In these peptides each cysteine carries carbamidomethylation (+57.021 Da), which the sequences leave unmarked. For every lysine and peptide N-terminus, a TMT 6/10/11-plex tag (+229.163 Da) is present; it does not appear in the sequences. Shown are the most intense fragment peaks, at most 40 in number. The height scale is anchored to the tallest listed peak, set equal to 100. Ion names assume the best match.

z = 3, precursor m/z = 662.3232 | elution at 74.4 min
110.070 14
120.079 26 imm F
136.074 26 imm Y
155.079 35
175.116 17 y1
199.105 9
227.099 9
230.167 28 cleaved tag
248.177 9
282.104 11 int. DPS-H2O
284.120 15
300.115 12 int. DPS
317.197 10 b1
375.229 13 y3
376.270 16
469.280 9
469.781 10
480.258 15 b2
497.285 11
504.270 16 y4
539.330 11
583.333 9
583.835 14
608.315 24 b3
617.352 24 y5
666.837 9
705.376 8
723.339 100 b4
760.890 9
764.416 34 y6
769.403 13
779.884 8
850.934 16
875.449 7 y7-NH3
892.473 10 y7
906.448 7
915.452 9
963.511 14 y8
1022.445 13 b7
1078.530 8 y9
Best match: SYQDPSN(deam)AQFLESIR (0.99)
Calculated monoisotopic mass: 1983.9741 Da | Bonds covered: 12 of 14 | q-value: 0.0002 | Measured neutral mass: 1983.948 Da

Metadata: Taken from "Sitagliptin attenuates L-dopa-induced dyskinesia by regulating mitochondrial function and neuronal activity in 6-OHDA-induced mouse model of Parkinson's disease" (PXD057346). The material is from Mus musculus. The sample: run type: fraction series; material: striatum; mixed conditions: vehicle + L-dopa and sitagliptin + L-dopa; fraction: fraction 07. Proteins were digested with trypsin. Instrument and fragmentation method: Orbitrap Exploris 240, HCD.